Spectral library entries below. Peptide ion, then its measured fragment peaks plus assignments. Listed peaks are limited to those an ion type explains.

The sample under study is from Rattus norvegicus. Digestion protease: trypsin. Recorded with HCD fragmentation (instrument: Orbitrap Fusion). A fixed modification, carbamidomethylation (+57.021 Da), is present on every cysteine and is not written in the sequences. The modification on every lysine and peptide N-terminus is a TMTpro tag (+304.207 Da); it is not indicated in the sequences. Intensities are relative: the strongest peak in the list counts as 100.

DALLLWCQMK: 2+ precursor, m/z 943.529
159.091/7 (W immonium)
298.212/6 (internal ALL)
305.214/26 (tag ion)
347.117/6 (internal WC)
420.241/62 (b1)
451.320/64 (y1)
463.283/8 (a2)
491.278/60 (b2)
576.367/24 (a3)
582.360/35 (y2)
604.362/99 (b3)
689.451/13 (a4)
693.392/8 (y3-NH3)
710.419/19 (y3)
717.446/100 (b4)
802.536/6 (a5)
830.530/70 (b5)
870.449/34 (y4)
988.612/6 (a6)
1016.609/11 (b6)
1056.529/31 (y5)
1169.611/16 (y6)
1176.640/6 (b7)
1282.694/8 (y7)
ID confidence: very strong, 99%

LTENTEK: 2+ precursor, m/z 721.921
305.214/100 (tag ion)
390.304/39 (a1)
418.299/74 (b1)
451.320/83 (y1)
519.346/26 (b2)
562.352/43 (y2-H2O)
580.362/46 (y2)
648.389/34 (b3)
681.410/26 (y3)
712.917/22 (p-H2O²⁺)
762.432/27 (b4)
795.453/23 (y4)
863.479/44 (b5)
992.520/34 (b6)
1025.544/29 (y6)
ID confidence: very strong, 99%

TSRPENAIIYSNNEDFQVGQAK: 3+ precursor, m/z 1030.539
120.081/11 (F immonium)
276.135/9 (internal FQ)
305.215/17 (tag ion)
451.321/56 (y1)
522.358/62 (y2)
530.790/16 (b7²⁺)
587.333/18 (b8²⁺)
643.874/27 (b9²⁺)
644.376/34 (b9²⁺ M+1)
650.416/13 (y3)
707.439/100 (y4)
725.406/15 (b10²⁺)
725.908/17 (b10²⁺ M+1)
768.923/11 (b11²⁺)
769.424/12 (b11²⁺ M+1)
806.507/36 (y5)
996.492/9 (b15-NH3²⁺)
996.991/15 (b15-NH3²⁺ M+1)
1005.000/22 (b15²⁺)
1145.662/10 (a8)
1173.657/15 (b8)
1286.741/12 (b9)
ID confidence: very strong, 99%